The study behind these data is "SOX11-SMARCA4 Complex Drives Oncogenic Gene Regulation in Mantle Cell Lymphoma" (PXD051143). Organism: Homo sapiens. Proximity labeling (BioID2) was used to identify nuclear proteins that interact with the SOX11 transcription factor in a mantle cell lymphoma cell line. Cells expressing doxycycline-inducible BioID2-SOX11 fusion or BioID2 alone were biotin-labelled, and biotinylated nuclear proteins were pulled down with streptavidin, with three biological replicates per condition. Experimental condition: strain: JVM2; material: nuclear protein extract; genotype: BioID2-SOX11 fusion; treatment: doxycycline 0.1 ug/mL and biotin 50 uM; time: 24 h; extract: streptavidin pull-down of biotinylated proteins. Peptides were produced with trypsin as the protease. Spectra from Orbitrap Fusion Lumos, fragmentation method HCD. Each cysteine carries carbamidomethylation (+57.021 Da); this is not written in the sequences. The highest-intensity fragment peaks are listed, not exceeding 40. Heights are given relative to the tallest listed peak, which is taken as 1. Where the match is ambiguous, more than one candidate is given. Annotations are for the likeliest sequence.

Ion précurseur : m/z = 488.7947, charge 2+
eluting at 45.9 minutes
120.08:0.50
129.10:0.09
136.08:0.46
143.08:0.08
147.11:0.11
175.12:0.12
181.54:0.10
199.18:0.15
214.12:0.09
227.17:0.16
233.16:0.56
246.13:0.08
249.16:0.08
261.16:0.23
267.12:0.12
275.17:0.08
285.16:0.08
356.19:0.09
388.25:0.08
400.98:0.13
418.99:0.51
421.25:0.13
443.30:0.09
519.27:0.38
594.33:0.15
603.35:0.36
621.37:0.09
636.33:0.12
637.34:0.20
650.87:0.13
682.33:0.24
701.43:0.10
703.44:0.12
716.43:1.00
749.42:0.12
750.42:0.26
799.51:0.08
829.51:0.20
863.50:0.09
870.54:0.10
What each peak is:
* 147.11 = y1
* 275.17 = y2
* 388.25 = y3
* 603.35 = y5
* 716.43 = y6
* 829.51 = y7
* 261.16 = b2
* 129.10 = y1-H2O
* 233.16 = a2
* 120.08 = imm F
Rank 1: FLLSQLQK (confidence 85%); FLSQLIQK (confidence 15%)
Different peptides fit this precursor.
Mods: none
Calculated mass: 975.5753 Da
Matched intensity: 41%
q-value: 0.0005
Protein match: 2'-5'-oligoadenylate synthase 2 (OAS2, P29728)
Residues: 623-630
Species: Homo sapiens